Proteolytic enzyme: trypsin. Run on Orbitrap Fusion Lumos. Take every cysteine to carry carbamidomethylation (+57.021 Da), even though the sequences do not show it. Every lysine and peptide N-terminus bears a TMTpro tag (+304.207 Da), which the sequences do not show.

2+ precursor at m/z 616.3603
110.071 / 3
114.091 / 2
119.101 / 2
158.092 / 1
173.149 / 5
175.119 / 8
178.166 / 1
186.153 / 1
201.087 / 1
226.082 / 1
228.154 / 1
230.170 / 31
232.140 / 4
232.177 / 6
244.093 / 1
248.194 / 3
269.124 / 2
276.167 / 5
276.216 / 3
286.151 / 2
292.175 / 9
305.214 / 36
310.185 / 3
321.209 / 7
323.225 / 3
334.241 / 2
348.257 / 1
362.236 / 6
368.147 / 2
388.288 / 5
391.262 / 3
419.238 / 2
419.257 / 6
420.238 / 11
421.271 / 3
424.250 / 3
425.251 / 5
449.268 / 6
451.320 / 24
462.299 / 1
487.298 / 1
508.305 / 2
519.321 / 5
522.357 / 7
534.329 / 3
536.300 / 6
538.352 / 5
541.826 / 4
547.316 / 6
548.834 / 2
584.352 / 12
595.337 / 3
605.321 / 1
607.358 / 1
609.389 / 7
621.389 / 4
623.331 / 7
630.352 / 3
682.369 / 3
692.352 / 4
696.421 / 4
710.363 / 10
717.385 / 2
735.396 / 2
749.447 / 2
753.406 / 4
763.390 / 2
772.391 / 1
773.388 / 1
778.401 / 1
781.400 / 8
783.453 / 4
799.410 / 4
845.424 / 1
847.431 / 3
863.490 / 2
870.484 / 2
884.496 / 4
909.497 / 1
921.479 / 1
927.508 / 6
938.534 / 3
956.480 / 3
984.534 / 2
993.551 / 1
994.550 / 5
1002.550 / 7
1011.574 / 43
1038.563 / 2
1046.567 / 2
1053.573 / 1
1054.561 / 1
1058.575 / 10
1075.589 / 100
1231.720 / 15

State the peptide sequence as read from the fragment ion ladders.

Precursor (2+) at m/z 616.3603: neutral mass 1230.706 Da.

The y series is read from the C-terminus and starts from water plus a proton (19.018):
y1 451.320: +432.302 = K(+304.21)
y2 522.357: +71.037 = A
y3 609.389: +87.032 = S
y4 696.421: +87.032 = S
y5 783.453: +87.032 = S
y6 870.484: +87.031 = S
End of the y ladder to MH+: 361.23 = G with the terminal +304.21

b fragments, read from the N-terminus, starting with one proton (1.007):
b1 362.236: +361.229 = G with the terminal +304.21
b2 449.268: +87.032 = S
b3 536.300: +87.032 = S
b4 623.331: +87.031 = S
b5 710.363: +87.032 = S
b6 781.400: +71.037 = A
Remainder from the last b ion to MH+ minus water: 432.30 = K(+304.21)

GSSSSAK matches; calculated mass 1230.707 Da.

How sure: firm, 99%
Marked peaks: 305.214 [whole tag], 451.320 [y1], 1231.720 [precursor], 710.363 [b5], 781.400 [b6], 609.389 [y3], 623.331 [b4], 522.357 [y2], 362.236 [b1], 449.268 [b2], 536.300 [b3], 696.421 [y4], 783.453 [y5], 692.352 [b5-H2O], 753.406 [a6], 595.337 [a4], 421.271 [a2], 682.369 [a5], 870.484 [y6], 508.305 [a3], 763.390 [b6-H2O], 334.241 [a1], 605.321 [b4-H2O], 607.358 [precursor-H2O 2+]